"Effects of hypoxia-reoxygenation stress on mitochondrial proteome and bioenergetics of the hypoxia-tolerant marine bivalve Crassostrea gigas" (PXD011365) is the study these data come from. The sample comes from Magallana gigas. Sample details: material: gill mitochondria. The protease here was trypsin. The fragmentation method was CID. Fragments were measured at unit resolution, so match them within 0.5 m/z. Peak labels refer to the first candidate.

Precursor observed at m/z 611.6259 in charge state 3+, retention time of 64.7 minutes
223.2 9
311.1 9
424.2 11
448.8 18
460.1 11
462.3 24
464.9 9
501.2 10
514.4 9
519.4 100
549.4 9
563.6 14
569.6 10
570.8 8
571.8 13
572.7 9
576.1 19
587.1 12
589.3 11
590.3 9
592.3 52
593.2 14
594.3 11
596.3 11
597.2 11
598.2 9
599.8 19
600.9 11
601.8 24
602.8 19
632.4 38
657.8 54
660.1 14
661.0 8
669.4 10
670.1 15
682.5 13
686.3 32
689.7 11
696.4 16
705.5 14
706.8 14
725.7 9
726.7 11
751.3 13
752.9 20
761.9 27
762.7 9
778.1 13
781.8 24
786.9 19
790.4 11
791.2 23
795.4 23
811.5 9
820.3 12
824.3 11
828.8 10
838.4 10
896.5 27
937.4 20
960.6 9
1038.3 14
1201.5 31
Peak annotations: y4 462.3; y5 519.4; y6 632.4; y7 795.4; y8 896.5; y8++ 448.8; y13++ 705.5; y14++ 761.9; b2 311.1; b6 751.3; b7 838.4; b8 937.4; b10 1201.5; b11++ 657.8; b12++ 686.3; y5-H2O 501.2; b10-H2O++ 592.3
Proposed peptide: FYLPDDSVTYIGGEEK - confident
Theoretical neutral mass: 1831.8516 Da
Precursor error: +2.3 ppm
Explained intensity: 46%
Bond coverage: 9 of 15
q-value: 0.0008
Neutral mass: 1831.856 Da
Order not shown by the fragments: F1-Y2, P4-D6, G13-K16